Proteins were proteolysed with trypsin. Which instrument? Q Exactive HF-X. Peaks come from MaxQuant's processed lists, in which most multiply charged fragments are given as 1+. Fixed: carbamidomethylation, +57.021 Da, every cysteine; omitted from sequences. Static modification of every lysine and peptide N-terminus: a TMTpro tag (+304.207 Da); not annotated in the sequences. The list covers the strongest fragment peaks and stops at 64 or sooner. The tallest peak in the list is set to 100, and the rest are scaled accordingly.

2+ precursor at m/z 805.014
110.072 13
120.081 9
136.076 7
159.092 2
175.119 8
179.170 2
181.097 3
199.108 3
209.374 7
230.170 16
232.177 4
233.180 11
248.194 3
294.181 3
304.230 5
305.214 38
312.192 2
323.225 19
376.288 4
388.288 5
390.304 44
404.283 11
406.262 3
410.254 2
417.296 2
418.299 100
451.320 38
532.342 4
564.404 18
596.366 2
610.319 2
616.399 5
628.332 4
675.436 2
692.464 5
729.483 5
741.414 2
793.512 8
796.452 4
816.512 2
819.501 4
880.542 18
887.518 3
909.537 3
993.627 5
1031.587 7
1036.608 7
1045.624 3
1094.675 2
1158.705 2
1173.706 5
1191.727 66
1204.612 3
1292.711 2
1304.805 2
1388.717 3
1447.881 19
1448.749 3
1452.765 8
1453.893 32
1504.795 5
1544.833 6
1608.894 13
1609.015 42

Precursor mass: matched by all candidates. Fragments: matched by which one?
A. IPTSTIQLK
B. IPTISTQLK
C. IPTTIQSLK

Option: B; peptide: IPTISTQLK.

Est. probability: 99%
Annotation: {"int PT-H2O": 181.097, "int PT": 199.108, "int PTI-H2O": 294.181, "intact tag": 305.214, "int PTI": 312.192, "a1+": 390.304, "b1+": 418.299, "y1+": 451.320, "y2+": 564.404, "y8++": 596.366, "b3+": 616.399, "int PTISTQ": 628.332, "y3-NH3+": 675.436, "y3+": 692.464, "b4+": 729.483, "y4+": 793.512, "b5+": 816.512, "y5+": 880.542, "y6+": 993.627, "b7+": 1045.624, "y7+": 1094.675, "b8+": 1158.705, "y8-H2O+": 1173.706, "y8+": 1191.727, "prec+": 1609.015}